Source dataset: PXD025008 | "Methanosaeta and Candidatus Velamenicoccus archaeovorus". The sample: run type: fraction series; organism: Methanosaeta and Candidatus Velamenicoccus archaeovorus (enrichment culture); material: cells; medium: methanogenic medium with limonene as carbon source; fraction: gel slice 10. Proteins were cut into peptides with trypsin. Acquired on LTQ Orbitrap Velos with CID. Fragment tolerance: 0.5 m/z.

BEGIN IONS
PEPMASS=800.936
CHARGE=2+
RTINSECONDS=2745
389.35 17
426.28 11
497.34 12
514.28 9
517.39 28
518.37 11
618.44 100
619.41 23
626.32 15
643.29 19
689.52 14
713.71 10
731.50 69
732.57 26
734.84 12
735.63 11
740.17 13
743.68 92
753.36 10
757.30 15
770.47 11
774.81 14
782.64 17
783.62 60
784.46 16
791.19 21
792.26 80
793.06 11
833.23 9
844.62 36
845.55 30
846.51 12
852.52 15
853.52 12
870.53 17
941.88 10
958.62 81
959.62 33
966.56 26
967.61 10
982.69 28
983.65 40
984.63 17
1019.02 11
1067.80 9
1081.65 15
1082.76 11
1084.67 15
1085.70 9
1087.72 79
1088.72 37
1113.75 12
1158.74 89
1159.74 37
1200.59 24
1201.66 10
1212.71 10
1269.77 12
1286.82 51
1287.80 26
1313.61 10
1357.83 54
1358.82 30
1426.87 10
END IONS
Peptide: DKAQAENLLTQTLR (0.99)
Modified residues: none; Molecular formula: C67H117N21O24; Explained intensity: 75%; Cleavages seen: 13 of 13; Precursor neutral mass: 1599.857 Da
Identified fragments: 389.35 y3; 426.28 b4-NH3; 497.34 b5-NH3; 514.28 b5; 517.39 y4; 518.37 y4 13C; 618.44 y5; 619.41 y5 13C; 626.32 b6-NH3; 643.29 b6; 731.50 y6; 732.57 y6 13C; 743.68 y13++; 757.30 b7; 792.26 parent-H2O++; 844.62 y7; 852.52 b8-H2O; 870.53 b8; 958.62 y8; 959.62 y8 13C; 966.56 b9-NH3; 967.61 b9-NH3 13C; 983.65 b9; 984.63 b9 13C; 1084.67 b10; 1085.70 b10 13C; 1087.72 y9; 1088.72 y9 13C; 1158.74 y10; 1159.74 y10 13C; 1212.71 b11; 1269.77 y11-NH3; 1286.82 y11; 1287.80 y11 13C; 1313.61 b12; 1357.83 y12; 1358.82 y12 13C; 1426.87 b13